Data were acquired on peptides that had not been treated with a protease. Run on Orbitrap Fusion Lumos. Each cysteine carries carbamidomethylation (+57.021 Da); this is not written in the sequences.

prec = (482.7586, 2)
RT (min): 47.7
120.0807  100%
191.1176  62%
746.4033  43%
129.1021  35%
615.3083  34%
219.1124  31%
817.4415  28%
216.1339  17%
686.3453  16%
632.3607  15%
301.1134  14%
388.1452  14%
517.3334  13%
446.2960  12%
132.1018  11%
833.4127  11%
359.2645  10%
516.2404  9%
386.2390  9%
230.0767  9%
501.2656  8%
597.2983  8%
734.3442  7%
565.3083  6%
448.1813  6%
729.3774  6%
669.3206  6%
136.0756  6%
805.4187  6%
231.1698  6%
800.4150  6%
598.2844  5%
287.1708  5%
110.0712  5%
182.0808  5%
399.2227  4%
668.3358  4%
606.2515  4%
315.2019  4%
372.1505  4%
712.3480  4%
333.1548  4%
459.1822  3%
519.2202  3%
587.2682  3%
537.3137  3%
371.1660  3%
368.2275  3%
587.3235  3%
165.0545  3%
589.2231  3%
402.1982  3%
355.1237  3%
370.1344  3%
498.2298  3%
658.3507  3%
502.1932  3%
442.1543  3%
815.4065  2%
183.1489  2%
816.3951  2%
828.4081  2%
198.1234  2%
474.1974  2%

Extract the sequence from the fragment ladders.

The neutral mass calculated from the precursor m/z 482.7586 and charge 2+ is 963.503 Da.

Take water plus a proton (19.018) as the start and read the y series from the C-terminus:
y1 132.1018: +113.0840 = L/I
y2 231.1698: +99.0680 = V
y3 359.2645: +128.0947 = K
y4 446.2960: +87.0315 = S
y5 517.3334: +71.0374 = A
y6 632.3607: +115.0273 = D
y7 746.4033: +114.0426 = N
y8 817.4415: +71.0382 = A
Subtract the last y ion from the whole peptide (MH+): 147.07 = F

b ladder, read from the N-terminal end, beginning with a proton (1.007):
b2 219.1124: +218.1051 = tentatively A + F, order unknown
b3 333.1548: +114.0424 = N
b4 448.1813: +115.0265 = D
b5 519.2202: +71.0389 = A
b6 606.2515: +87.0313 = S
b7 734.3442: +128.0927 = K
b8 833.4127: +99.0685 = V
Remaining mass between the last b ion and MH+ - H2O: 113.09 = L/I

The match is the peptide FANDASKVL. Its calculated mass is 963.503 Da. Caveat: nothing in these steps tells L from I.

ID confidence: firm
Peak identities: 132.1018 y1 +L; 231.1698 y2 +V; 359.2645 y3 +K; 446.2960 y4 +S; 517.3334 y5 +A; 632.3607 y6 +D; 746.4033 y7 +N; 817.4415 y8 +A; 219.1124 b2 +FA; 333.1548 b3 +N; 448.1813 b4 +D; 519.2202 b5 +A; 606.2515 b6 +S; 734.3442 b7 +K; 833.4127 b8 +V; 729.3774 y7-NH3; 800.4150 y8-NH3; 502.1932 b5-NH3; 589.2231 b6-NH3; 815.4065 b8-H2O; 816.3951 b8-NH3; 191.1176 a2; 805.4187 a8; 198.1234 internal SK-H2O; 216.1339 internal SK; 230.0767 internal ND; 287.1708 internal ASK; 301.1134 internal AND; 315.2019 internal SKV; 372.1505 internal ANDA; 386.2390 internal ASKV; 388.1452 internal NDAS; 402.1982 internal DASK; 120.0807 imm. F